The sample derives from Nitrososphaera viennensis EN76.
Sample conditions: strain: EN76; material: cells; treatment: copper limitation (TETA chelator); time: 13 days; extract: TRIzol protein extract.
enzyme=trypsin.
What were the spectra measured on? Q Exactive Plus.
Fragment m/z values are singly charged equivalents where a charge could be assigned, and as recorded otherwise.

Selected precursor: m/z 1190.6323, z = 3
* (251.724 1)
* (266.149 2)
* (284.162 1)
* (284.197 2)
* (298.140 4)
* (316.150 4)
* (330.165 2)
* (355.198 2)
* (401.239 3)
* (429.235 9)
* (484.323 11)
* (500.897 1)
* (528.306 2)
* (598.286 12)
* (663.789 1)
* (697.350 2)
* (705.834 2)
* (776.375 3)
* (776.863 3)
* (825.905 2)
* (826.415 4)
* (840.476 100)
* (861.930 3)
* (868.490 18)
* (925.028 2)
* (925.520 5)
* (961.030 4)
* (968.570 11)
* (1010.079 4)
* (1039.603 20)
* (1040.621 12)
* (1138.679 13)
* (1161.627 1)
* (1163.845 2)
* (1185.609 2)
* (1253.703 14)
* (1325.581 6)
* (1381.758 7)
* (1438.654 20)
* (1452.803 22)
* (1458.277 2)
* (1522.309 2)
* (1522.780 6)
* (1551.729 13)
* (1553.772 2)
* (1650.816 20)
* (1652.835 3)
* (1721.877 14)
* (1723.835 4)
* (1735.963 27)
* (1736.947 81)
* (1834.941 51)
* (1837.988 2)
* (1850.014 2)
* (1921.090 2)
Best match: VSEIVENC[Carbamidomethyl]QHELLVALPSVAQDVAKPMQPVLR (confident, 99%)
Modifications: carbamidomethylation on C8
Monoisotopic mass: 3568.8746 Da
Share of listed intensity explained: 74%
Fragment annotation:
266.15 int. PSV-H2O
284.16 int. PSV
284.20 int. LVA
298.14 b3-H2O
316.15 b3
330.17 int. SEI
355.20 int. PSVA
401.24 a4
429.24 b4
484.32 y4
528.31 b5
598.29 int. PSVAQD
776.38 b13++
825.91 b14++
840.48 y7
868.49 y16++
925.03 y17++
968.57 y8
1010.08 y19++
1039.60 y9
1138.68 y10
1253.70 y11
1325.58 b11
1381.76 y12
1438.65 b12
1452.80 y13
1551.73 b13
1650.82 b14
1721.88 b15
1735.96 y16
1834.94 b16